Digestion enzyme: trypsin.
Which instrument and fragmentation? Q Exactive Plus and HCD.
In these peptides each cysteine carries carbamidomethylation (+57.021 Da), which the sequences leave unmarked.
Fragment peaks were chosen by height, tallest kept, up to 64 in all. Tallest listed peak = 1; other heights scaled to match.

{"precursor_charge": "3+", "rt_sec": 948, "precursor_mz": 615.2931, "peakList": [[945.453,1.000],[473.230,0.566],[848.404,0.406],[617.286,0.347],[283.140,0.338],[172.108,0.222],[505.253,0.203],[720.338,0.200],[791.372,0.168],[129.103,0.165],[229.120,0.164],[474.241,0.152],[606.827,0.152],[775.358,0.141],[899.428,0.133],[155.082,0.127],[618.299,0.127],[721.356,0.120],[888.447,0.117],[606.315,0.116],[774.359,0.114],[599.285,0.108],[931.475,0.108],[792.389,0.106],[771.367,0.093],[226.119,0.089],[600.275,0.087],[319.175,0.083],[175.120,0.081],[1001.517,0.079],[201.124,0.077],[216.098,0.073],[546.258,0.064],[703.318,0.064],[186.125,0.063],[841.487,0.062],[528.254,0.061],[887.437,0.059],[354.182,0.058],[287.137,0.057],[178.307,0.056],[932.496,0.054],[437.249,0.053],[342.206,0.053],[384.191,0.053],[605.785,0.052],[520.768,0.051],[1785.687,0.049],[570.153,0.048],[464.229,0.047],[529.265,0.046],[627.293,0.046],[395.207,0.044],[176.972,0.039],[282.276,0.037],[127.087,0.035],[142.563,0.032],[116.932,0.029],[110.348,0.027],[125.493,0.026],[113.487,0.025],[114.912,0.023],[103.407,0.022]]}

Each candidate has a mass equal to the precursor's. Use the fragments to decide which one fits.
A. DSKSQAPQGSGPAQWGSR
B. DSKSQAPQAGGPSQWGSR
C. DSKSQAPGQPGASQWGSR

C; DSKSQAPGQPGASQWGSR.

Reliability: confident
Peak identities: 127.087 int(PG-CO); 155.082 int(PG); 175.120 y1+; 216.098 int(SQ); 226.119 int(QP); 283.140 int(PGQ); 287.137 int(SQA); 319.175 y3+; 384.191 int(SQAP); 464.229 y9-H2O++; 473.230 y9++; 505.253 y4+; 528.254 y10-H2O++; 546.258 b5+; 599.285 b6-H2O+; 605.785 y12-NH3++; 617.286 b6+; 627.293 int(PGASQW); 703.318 y6-NH3+; 720.338 y6+; 771.367 b8+; 774.359 y7-NH3+; 791.372 y7+; 848.404 y8+; 899.428 b9+; 945.453 y9+